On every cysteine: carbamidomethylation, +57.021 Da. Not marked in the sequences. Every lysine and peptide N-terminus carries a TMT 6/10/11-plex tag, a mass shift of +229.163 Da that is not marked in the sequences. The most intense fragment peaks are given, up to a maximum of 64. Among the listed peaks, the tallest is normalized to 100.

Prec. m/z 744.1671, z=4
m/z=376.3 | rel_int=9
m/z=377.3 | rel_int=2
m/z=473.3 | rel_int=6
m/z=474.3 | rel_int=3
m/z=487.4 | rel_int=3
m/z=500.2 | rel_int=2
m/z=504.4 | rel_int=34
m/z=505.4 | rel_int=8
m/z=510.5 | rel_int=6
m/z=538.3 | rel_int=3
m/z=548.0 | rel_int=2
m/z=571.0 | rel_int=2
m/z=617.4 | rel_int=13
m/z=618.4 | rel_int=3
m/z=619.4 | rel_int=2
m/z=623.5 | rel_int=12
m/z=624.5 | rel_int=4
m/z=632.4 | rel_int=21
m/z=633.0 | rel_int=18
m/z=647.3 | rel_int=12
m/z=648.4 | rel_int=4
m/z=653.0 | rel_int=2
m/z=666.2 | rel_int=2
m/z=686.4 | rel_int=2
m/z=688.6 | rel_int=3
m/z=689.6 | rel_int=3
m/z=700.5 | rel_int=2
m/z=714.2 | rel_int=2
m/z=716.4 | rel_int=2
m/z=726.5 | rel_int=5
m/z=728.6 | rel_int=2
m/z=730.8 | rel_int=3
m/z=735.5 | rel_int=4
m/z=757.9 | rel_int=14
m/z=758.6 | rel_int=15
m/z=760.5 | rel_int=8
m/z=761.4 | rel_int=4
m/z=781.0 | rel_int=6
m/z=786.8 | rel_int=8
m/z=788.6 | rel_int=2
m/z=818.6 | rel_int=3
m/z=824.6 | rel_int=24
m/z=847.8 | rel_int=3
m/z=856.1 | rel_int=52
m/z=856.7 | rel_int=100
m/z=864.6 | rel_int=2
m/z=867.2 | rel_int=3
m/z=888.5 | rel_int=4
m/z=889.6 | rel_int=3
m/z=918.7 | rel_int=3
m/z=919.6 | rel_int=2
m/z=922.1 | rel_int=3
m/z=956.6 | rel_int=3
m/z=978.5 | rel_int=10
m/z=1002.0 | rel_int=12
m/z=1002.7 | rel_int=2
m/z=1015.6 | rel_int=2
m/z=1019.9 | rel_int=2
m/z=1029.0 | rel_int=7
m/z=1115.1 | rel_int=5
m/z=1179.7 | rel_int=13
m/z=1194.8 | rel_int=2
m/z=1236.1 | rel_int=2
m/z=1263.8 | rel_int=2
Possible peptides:
- VIPSQEHLNGPLPVPFTN[+0.9840]GEIQK (75%)
Measured neutral mass: 2972.639 Da
Interpreted peaks: 376.3 = y1, 377.3 = y1 iso1, 487.4 = y2-NH3, 504.4 = y2, 505.4 = y2 iso1, 617.4 = y3, 618.4 = y3 iso1, 632.4 = y9(2+), 726.5 = a5, 730.8 = y11(2+), 757.9 = b12(2+), 786.8 = y12(2+), 856.1 = b14(2+), 918.7 = y6, 919.6 = y6 iso1, 978.5 = b16(2+)

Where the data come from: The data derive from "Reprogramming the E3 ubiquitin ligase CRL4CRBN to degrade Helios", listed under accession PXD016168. The sample was prepared from Homo sapiens. Sample details: run type: fraction series; strain: Jurkat; material: cells; health: T-cell acute lymphoblastic leukemia cell line; time: 4 hours; tmt channels: vehicle (DMSO) x3, ALV1 1 µM, ALV2 1 µM; fraction: 17. Enzyme used for proteolysis: trypsin. Acquisition: CID on Orbitrap Fusion Lumos. Expect fragment mass errors of up to 0.5 m/z.